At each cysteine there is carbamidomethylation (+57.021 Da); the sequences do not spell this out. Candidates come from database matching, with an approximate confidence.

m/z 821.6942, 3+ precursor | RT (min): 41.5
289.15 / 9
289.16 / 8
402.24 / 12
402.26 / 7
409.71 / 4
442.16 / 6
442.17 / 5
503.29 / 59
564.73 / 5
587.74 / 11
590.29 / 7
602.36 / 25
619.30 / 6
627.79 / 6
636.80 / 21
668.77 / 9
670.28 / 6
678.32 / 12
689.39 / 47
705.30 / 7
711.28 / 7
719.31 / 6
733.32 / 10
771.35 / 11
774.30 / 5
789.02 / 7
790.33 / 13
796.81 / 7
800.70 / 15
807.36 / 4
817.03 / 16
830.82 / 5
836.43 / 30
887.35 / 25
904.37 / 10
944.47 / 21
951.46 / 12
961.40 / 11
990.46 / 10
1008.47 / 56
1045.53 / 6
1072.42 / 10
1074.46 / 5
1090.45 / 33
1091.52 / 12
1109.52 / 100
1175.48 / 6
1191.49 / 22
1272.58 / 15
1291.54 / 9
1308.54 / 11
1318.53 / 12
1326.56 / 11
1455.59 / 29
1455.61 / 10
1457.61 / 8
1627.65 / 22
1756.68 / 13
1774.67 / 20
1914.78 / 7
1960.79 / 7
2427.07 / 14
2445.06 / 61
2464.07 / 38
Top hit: TKDCLDGNGETYTGDM(ox)SVTLGGR (prob. 0.99)
Precursor mass error: -3.3 ppm
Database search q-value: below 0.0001
Order not shown by the fragments: T1-D6, G21-R23
Peaks accounted for: [(1109.52, "y(11)+"), (503.29, "y(5)+"), (1008.47, "y(10)+"), (689.39, "y(7)+"), (1090.45, "b(10)+"), (836.43, "y(8)+"), (602.36, "y(6)+"), (887.35, "b(8)-NH3+"), (1627.65, "b(15)+"), (1191.49, "b(11)+"), (636.80, "y(12)++"), (944.47, "y(10)-CH4SO+"), (1774.67, "b(16)+"), (1272.58, "y(12)+"), (1756.68, "b(16)-H2O+"), (790.33, "b(7)+"), (678.32, "y(13)-H2O++"), (402.24, "y(4)+"), (1091.52, "y(11)-H2O+"), (951.46, "y(9)+"), (771.35, "y(15)-H2O++"), (961.40, "b(9)+"), (587.74, "b(11)-NH3++"), (1072.42, "b(10)-H2O+"), (1455.61, "b(13)+"), (733.32, "b(6)+"), (904.37, "b(8)+"), (990.46, "y(10)-H2O+"), (668.77, "b(12)-H2O++"), (289.16, "y(3)+"), (1960.79, "b(18)+"), (1045.53, "y(11)-CH4SO+"), (627.79, "y(12)-H2O++"), (719.31, "b(13)-H2O++"), (409.71, "y(8)-H2O++")]

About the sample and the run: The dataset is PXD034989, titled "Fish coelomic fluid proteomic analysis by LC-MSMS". Digestion protease: trypsin. The peptides were measured on timsTOF Pro.